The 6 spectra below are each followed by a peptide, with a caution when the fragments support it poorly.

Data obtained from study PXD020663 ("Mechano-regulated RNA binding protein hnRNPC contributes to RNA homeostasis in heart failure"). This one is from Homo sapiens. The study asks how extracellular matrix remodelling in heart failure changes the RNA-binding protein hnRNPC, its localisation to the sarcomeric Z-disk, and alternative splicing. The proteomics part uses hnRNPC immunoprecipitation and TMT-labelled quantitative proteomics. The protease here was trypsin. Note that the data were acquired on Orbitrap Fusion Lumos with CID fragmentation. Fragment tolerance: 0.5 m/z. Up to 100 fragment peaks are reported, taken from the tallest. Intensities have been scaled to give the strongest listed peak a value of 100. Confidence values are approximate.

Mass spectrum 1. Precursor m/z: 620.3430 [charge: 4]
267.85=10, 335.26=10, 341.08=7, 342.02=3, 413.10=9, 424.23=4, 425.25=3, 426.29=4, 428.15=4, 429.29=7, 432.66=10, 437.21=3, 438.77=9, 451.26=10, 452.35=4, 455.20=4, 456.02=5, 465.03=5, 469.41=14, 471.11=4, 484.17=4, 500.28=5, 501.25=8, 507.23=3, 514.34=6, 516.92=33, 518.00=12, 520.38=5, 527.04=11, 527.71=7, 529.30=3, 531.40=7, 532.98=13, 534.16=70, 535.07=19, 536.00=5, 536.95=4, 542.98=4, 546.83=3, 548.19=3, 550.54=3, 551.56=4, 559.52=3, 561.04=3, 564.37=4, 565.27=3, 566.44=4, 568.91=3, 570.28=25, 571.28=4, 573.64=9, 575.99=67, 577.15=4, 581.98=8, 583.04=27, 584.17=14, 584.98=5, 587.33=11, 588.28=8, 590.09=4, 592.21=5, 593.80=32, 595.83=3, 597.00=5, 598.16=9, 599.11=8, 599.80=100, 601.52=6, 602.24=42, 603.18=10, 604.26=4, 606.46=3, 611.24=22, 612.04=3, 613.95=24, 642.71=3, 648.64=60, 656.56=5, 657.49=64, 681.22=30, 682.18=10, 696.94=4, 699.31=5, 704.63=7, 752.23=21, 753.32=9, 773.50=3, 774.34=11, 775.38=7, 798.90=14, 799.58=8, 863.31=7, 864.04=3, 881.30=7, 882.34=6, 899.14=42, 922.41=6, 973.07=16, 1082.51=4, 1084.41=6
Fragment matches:
y3 437.21
y4 534.16
y4++ 267.85
y5 681.22
y6 752.23
y7 881.30
y9++ 583.04
b5++ 613.95
b6++ 657.49
b8++ 798.90
b10++ 899.14
y9-H2O++ 573.64
y4 M+1 535.07
y5 M+1 682.18
y6 M+1 753.32
Assignment: (+304.21)-K(+304.21)FDLNSPWEAFPVYR via the M+1 peak
Probability: 99%
Other candidates: none close
Bonds covered: 7 of 14
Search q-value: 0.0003
From protein: NADH dehydrogenase [ubiquinone] iron-sulfur protein 3, mitochondrial (NDUFS3, O75489)

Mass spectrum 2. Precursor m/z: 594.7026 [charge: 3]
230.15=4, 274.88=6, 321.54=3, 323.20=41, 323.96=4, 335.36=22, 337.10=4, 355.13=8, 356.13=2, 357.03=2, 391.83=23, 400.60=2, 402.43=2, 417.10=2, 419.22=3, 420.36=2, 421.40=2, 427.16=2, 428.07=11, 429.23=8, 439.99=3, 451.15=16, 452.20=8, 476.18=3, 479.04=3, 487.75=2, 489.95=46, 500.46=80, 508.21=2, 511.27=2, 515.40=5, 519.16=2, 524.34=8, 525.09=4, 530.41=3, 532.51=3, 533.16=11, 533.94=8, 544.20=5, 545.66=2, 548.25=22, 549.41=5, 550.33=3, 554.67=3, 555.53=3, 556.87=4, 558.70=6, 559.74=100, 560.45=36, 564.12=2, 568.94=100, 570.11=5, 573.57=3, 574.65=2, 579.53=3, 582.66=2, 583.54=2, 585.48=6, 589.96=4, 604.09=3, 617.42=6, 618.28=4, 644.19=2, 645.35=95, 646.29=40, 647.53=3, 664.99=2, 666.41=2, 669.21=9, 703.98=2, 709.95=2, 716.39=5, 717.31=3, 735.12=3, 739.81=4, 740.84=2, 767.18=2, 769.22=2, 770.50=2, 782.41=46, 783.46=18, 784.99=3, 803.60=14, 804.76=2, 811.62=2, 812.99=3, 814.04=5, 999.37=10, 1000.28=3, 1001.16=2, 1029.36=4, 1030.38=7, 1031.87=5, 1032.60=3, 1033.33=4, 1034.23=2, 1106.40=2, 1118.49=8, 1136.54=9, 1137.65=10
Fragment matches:
y1 451.15
y2 548.25
y3 645.35
y3++ 323.20
y4 716.39
y7 999.37
y7++ 500.46
y8++ 556.87
b3 669.21
b3++ 335.36
b4 782.41
b4++ 391.83
b6++ 489.95
b7++ 533.16
b8 1136.54
b8++ 568.94
b8-H2O++ 559.74
y2 M+1 549.41
y3 M+1 646.29
y4 M+1 717.31
b4 M+1 783.46
y7 M+1 1000.28
Assignment: (+304.21)-VQHLPVSAPPK(+304.21) via the M+1 peak
Probability: 99%
Other candidates: none close
Bonds covered: 7 of 10
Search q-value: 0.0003
From protein: Titin (TTN, Q8WZ42)

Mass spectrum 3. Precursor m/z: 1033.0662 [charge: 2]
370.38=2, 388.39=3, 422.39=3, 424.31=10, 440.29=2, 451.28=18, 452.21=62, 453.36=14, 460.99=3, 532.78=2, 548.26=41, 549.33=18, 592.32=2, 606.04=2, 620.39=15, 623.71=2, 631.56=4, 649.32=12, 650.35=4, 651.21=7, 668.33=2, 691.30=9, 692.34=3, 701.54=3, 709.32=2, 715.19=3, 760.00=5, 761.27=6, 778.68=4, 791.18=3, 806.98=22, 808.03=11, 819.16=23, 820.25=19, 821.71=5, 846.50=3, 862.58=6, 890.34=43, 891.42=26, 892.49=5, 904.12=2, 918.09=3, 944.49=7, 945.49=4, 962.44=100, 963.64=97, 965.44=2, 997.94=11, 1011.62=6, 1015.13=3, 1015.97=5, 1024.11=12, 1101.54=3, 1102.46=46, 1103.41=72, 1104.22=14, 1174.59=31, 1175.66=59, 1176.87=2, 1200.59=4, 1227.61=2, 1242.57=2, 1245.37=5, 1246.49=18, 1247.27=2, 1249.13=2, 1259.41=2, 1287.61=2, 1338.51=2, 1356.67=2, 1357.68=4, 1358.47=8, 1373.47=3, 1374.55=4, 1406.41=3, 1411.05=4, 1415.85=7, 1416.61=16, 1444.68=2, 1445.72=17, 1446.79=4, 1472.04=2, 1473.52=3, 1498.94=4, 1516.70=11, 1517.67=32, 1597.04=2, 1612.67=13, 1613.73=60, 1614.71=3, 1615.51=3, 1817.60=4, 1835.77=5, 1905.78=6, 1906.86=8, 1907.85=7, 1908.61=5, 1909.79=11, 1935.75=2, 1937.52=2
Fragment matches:
y1 451.28
y2 548.26
y3 649.32
y6 962.44
y8 1174.59
y11 1444.68
y13 1612.67
y13++ 806.98
b1 452.21
b3 620.39
b4 691.30
b5 819.16
b6 890.34
b8 1102.46
b12 1516.70
b13 1613.73
y4-NH3 761.27
y6-H2O 944.49
y9-H2O 1227.61
y10-NH3 1356.67
a1 424.31
a3 592.32
b1 M+1 453.36
y3 M+1 650.35
b4 M+1 692.34
b6 M+1 891.42
b13 M+1 1614.71
Assignment: (+304.21)-FPAAQAPDPSETPK(+304.21) via the M+1 peak
Probability: 60%
Other candidates: (+304.21)-FPAAQ(+0.98)APDPSETPK(+304.21) (confidence 40%)
From protein: Actin-binding LIM protein 1 (ABLIM1, O14639)

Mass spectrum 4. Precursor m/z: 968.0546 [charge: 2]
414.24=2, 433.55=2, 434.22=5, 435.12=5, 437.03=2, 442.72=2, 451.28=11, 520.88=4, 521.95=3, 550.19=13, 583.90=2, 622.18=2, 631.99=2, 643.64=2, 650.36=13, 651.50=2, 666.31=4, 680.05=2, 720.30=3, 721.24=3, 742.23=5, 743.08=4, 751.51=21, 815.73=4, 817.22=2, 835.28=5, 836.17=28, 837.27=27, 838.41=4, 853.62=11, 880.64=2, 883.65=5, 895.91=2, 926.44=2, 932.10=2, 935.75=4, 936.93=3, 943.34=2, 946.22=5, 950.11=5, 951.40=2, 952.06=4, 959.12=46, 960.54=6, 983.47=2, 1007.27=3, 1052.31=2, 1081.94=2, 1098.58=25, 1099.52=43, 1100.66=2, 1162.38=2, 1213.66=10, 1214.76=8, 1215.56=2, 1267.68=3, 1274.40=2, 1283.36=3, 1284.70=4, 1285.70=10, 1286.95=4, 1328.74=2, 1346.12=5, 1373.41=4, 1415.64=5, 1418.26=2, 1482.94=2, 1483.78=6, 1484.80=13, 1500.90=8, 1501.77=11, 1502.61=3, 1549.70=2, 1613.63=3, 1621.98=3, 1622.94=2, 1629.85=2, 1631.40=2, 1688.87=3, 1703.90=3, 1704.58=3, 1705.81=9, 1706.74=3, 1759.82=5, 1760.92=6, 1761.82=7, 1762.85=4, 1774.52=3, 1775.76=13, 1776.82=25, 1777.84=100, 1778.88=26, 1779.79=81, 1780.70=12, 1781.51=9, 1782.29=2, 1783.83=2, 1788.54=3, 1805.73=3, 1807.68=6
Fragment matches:
y1 451.28
y2 883.65
y4 1098.58
y4++ 550.19
y5 1213.66
y6 1284.70
y8 1500.90
b3 650.36
b4 721.24
b5 836.17
y6-NH3 1267.68
y8-H2O 1482.94
b3 M+1 651.50
y5 M+1 1214.76
Assignment: (+304.21)-ESEADNTK(+304.21)K(+304.21) via the M+1 peak
Probability: 95%
Other candidates: none close
Bonds covered: 6 of 8
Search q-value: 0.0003
From protein: PDZ and LIM domain protein 5 (PDLIM5, Q96HC4)

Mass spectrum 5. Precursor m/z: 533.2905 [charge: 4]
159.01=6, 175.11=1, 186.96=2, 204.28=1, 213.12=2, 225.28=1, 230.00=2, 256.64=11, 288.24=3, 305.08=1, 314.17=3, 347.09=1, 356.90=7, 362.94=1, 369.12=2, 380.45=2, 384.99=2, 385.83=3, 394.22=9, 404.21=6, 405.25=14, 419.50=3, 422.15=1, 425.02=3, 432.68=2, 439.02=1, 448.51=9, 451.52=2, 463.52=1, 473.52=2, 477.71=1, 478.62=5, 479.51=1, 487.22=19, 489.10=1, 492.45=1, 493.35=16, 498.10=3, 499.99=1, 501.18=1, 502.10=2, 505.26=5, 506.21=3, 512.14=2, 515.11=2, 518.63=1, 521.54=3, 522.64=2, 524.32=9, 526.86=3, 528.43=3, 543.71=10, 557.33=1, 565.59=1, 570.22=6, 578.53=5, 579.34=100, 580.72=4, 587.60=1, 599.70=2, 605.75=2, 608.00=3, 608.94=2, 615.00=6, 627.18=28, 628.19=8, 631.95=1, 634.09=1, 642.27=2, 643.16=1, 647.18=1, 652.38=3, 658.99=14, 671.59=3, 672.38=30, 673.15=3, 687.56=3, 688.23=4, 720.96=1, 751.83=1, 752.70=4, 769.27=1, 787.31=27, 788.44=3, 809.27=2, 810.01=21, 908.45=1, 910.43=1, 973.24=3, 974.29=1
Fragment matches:
y2 288.24
y4 512.14
y4++ 256.64
y5 627.18
y6 787.31
y6++ 394.22
y7++ 487.22
b3++ 493.35
b4++ 543.71
b5++ 579.34
b6++ 672.38
b8++ 810.01
W immonium 159.01
y5 M+1 628.19
y6 M+1 788.44
Assignment: (+304.21)-K(+304.21)TFTAWC(+57.02)N(+0.98)SHLR
Probability: 99%
Other candidates: none close
Bonds covered: 7 of 11
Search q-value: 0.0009

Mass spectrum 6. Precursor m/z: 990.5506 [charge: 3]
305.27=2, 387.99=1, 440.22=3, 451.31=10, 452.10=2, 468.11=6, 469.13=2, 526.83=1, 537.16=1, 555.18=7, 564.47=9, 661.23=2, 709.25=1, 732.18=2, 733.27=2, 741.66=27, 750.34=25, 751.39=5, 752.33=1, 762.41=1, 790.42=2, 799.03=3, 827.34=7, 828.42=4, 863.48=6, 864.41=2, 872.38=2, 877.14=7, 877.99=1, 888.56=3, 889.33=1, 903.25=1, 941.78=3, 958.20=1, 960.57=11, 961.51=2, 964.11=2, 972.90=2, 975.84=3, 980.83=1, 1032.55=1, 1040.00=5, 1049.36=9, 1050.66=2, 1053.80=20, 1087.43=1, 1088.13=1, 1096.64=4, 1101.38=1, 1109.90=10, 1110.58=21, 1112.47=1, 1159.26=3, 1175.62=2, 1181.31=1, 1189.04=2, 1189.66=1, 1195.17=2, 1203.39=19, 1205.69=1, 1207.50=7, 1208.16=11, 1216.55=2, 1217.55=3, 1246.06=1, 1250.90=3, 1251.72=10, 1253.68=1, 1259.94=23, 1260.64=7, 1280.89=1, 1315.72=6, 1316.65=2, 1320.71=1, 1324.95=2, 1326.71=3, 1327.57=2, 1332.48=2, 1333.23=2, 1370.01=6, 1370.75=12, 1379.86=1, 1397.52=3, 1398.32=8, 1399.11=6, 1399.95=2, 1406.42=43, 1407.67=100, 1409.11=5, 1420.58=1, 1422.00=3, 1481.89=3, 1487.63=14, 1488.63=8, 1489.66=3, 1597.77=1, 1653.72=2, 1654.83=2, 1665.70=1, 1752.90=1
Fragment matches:
y1 451.31
y2 564.47
y3 750.34
y4 863.48
y6 1481.89
y6++ 741.66
y7++ 799.03
y8++ 827.34
y9++ 877.14
y10++ 941.78
y14++ 1159.26
y15++ 1208.16
b1 468.11
b2 555.18
b9 1315.72
b11 1487.63
b12++ 960.57
b13++ 1053.80
b14++ 1110.58
b15++ 1203.39
b16++ 1259.94
y12-H2O++ 1040.00
a1 440.22
y12++ or y5 1049.36
b1 M+1 469.13
y3 M+1 751.39
y4 M+1 864.41
b9 M+1 1316.65
b11 M+1 1488.63
Assignment: (+304.21)-YSPGYNTEVGDK(+304.21)WIWLK(+304.21) via the M+1 peak
Probability: 98%
Other candidates: none close
Bonds covered: 13 of 16
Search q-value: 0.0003
From protein: NADH dehydrogenase [ubiquinone] 1 alpha subcomplex subunit 10, mitochondrial (NDUFA10, O95299)